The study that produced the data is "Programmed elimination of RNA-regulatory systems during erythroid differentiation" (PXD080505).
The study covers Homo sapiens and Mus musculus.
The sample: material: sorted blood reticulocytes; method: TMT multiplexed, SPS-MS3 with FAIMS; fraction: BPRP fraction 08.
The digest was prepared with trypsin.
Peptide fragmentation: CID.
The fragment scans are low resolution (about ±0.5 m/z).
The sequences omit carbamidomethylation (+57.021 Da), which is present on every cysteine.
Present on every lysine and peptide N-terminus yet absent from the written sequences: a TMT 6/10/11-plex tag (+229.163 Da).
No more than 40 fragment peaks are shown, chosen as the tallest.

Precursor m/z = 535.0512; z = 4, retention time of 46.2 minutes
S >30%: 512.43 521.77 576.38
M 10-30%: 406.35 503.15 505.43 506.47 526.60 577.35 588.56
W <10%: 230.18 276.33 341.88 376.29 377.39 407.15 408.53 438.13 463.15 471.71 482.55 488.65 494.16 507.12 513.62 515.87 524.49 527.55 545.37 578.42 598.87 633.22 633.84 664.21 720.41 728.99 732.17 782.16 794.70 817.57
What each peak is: y1 +K 376.29; y2 +E 505.43; y3 +A 576.38; b3^2+ +AHL 276.33; b4^2+ +M 341.88; b5^2+ +E 406.35; y1 isotope 377.39; y3 isotope 577.35
Sequence: AHLMEIQVNGGT[-18.0106]VAEK, probability 0.85; else something else, probability 0.15
Chemical formula: C88[13C]8H159N23[15N]2O27S | Calculated mass: 2136.1767 Da | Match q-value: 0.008 | Precursor neutral mass: 2136.176 Da | Residues the ladder does not order: A1-L3, I6-V13